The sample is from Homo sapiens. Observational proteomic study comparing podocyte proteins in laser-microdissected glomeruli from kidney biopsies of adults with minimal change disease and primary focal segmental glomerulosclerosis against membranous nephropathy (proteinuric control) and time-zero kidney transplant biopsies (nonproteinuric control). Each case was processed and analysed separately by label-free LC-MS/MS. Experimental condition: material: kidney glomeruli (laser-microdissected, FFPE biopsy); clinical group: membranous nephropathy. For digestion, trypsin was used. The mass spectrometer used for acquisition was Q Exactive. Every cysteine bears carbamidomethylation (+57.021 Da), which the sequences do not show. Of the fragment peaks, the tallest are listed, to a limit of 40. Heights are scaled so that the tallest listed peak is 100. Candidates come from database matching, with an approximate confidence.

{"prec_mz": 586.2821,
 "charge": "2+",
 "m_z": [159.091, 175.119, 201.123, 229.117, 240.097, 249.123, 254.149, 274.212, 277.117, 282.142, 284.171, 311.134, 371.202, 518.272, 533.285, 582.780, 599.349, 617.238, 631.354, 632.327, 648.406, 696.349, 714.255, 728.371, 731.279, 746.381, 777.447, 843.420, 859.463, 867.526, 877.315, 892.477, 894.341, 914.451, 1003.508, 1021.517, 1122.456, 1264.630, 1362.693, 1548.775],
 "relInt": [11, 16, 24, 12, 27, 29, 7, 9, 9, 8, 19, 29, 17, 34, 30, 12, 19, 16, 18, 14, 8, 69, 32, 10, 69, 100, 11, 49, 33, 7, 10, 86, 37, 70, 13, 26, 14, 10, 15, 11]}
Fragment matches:
175.119 → y1
533.285 → y4
696.349 → y5
843.420 → y6
914.451 → y7
240.097 → b2-18
311.134 → b3-18
Leading candidate: EQAFYNMLR
ID confidence: 99%
Chemical formula: C52H78N14O15S; Share of listed intensity explained: 28%; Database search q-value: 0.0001; Neutral mass: 1170.550 Da; Order not shown by the fragments: E1-Q2, N6-L8